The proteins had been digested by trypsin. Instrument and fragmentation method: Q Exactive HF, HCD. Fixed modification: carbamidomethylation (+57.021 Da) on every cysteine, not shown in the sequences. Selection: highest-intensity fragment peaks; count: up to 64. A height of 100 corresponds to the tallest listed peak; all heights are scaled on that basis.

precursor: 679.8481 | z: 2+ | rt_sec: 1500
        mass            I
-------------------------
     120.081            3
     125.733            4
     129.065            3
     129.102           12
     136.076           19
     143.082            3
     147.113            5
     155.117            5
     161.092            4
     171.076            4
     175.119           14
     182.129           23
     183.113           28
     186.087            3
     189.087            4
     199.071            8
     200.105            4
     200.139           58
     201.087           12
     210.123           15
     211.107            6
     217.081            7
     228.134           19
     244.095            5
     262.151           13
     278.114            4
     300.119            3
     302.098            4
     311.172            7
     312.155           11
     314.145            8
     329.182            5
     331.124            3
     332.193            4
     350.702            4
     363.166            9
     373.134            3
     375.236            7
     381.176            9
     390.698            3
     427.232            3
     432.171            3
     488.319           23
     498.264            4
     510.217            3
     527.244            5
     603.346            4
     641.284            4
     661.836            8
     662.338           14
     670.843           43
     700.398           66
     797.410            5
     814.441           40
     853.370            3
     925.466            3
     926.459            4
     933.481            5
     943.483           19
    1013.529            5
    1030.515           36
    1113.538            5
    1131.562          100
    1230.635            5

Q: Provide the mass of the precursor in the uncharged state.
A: The value is 1357.682 Da, the product of (m/z − 1.00728) and 2.

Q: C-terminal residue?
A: R = arginine.

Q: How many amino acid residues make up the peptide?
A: It has 12 residues.

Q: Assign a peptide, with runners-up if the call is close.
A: QVTSENPDLISR
Certainty: near certain, 99%

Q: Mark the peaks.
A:
ion	m/z
y1 +R	175.119
y2 +S	262.151
y3 +I	375.236
y4 +L	488.319
y5 +D	603.346
y6 +P	700.398
y6^2	350.702
y7 +N	814.441
y8 +E	943.483
y9 +S	1030.515
y10 +T	1131.562
y11 +V	1230.635
b2 +QV	228.134
b3 +T	329.182
y7-NH3	797.410
y8-H2O	925.466
y8-NH3	926.459
b2-H2O	210.123
b2-NH3	211.107
b3-H2O	311.172
b3-NH3	312.155
b5-H2O	527.244
b6-H2O	641.284
b8-H2O	853.370
a2	200.139
parent-H2O^2	670.843
int TS-CO	161.092
int TS-H2O	171.076
int TS	189.087
int SE-H2O	199.071
int SE	217.081
int EN	244.095
int SEN	331.124
int TSEN	432.171

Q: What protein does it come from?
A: Carboxypeptidase B (CPB1, P09955), residues 131 to 142.